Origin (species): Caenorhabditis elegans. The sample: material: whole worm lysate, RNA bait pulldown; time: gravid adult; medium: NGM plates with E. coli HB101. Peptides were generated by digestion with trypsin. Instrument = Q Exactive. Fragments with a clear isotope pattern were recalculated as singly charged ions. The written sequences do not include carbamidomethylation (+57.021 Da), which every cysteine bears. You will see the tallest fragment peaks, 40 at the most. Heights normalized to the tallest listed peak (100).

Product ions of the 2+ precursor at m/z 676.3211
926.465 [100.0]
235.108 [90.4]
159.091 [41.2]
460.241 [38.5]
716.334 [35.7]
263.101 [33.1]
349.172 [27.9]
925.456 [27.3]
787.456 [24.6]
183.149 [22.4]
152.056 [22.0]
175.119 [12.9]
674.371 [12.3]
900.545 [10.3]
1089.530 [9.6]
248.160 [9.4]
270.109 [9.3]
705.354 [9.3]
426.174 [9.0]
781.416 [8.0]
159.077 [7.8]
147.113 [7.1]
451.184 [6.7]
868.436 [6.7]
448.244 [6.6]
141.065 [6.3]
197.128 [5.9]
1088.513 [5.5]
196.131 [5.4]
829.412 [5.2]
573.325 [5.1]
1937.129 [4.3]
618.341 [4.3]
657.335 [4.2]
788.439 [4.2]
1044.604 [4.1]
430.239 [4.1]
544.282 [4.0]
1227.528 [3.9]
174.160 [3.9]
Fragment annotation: 175.119 (y1), 430.239 (y4), 544.282 (y5), 716.334 (y7), 829.412 (y8), 926.465 (y9), 426.174 (b3), 159.091 (imm W)
Putative peptide: [-17.0265]-QQWPIGDNPSAR, probability 99%
Chemical formula: C59H86N18O19 | Precursor mass error: -3.0 ppm | Matched intensity: 32% | Backbone bonds with an ion: 6 of 11 | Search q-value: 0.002 | Protein's organism: Caenorhabditis elegans | Measured neutral mass: 1350.628 Da